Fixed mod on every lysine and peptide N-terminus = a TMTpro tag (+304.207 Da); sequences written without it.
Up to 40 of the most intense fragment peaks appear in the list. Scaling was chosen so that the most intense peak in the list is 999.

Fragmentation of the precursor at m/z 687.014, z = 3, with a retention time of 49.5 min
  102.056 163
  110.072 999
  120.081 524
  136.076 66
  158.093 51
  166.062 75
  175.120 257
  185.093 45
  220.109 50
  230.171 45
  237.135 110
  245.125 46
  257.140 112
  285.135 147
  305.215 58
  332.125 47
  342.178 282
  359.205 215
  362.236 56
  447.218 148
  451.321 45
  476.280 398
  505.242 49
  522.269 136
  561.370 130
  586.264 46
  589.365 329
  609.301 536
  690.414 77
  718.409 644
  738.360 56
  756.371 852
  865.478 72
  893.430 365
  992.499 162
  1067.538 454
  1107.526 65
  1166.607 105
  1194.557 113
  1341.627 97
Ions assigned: [(102.056, "imm(E)"), (110.072, "imm(H)"), (120.081, "imm(F)"), (136.076, "imm(Y)"), (158.093, "y1-17"), (175.120, "y1"), (185.093, "int. PS"), (237.135, "int. VH"), (245.125, "y2-17"), (257.140, "int. HF-28"), (285.135, "int. HF"), (305.215, "intact tag"), (342.178, "y3-17"), (359.205, "y3"), (362.236, "b1"), (447.218, "y7^2+"), (476.280, "b2"), (505.242, "y4-17"), (522.269, "y4"), (561.370, "a3"), (589.365, "b3"), (609.301, "y5"), (690.414, "a4"), (718.409, "b4"), (738.360, "y6-18"), (756.371, "y6"), (865.478, "b5"), (893.430, "y7"), (992.499, "y8"), (1067.538, "b7"), (1107.526, "y9"), (1166.607, "b8"), (1194.557, "y10"), (1341.627, "y11")]
Possible identities:
- GNLEFSDVHFSYPSR, probability 0.99
Modified residues: only the fixed ones | Calculated monoisotopic mass: 2058.0131 Da | Cleavages seen: 13 of 14 | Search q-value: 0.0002 | From protein: Phosphatidylcholine translocator ABCB4 (Abcb4, P21440) | Neutral mass: 2058.020 Da

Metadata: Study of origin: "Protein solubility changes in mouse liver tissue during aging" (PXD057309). Sample: Mus musculus. Sample details: run type: fraction series; material: liver; fraction: 40. Digestion of the proteins employed trypsin. The measurements used Orbitrap Exploris 480 as the mass spectrometer and HCD for fragmentation.